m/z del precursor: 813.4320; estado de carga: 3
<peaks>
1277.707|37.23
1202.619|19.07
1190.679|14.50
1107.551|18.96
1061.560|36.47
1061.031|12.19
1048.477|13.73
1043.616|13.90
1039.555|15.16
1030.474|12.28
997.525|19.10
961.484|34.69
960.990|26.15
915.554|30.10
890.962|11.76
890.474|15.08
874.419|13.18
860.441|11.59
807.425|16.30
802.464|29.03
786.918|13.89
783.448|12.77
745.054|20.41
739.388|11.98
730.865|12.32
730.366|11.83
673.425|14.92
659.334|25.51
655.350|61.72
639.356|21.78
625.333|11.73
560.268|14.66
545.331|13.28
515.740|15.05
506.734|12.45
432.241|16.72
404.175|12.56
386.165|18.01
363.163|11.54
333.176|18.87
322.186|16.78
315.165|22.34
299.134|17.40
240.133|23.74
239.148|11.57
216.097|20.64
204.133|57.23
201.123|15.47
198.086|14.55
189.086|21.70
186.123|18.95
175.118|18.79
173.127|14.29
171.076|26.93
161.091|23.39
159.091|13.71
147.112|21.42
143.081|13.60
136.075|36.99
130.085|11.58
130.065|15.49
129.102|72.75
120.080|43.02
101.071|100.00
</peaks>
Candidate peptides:
- STQKDVSQSSISFQIEKLVEGK 99%
Mods: none; Molecular formula: C105H176N28O38; Theoretical neutral mass: 2437.2700 Da; Precursor mass error: +1.7 ppm; Backbone bonds with an ion: 18 of 21; Protein: Semenogelin-2 (SEMG2, Q02383); Species: Homo sapiens; Measured neutral mass: 2437.274 Da; Residues whose order the peaks leave open: S1-T2, S7-Q8
What each peak is: immonium Q 101.07 | immonium F 120.08 | y1-H2O+ 129.10 | y1-NH3+ 130.09 | y1+ 147.11 | a2+ 161.09 | b2-H2O+ 171.08 | int. SI-CO 173.13 | y2-H2O+ 186.12 | b2+ 189.09 | int. SQ-H2O 198.09 | int. SI 201.12 | y2+ 204.13 | int. SQ 216.10 | b3-H2O+ 299.13 | y3-H2O+ 315.17 | y3+ 333.18 | int. SFQ 363.16 | y4+ 432.24 | b10-H2O++ 515.74 | y5+ 545.33 | b5+ 560.27 | y11++ 639.36 | b6+ 659.33 | y6+ 673.43 | y7+ 802.46 | prec-H2O+++ 807.43 | b8+ 874.42 | y16++ 890.47 | y8+ 915.55 | y18++ 997.53 | b10-H2O+ 1030.47 | y9+ 1043.62 | b10+ 1048.48 | y19++ 1061.56 | y10+ 1190.68 | y11+ 1277.71

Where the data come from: The analysed material came from Homo sapiens. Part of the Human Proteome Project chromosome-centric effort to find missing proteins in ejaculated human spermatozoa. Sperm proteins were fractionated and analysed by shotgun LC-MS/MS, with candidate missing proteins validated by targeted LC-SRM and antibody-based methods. Experimental condition: material: ejaculated spermatozoa. The protein sample was treated with trypsin for digestion. Fragmentation was done with HCD.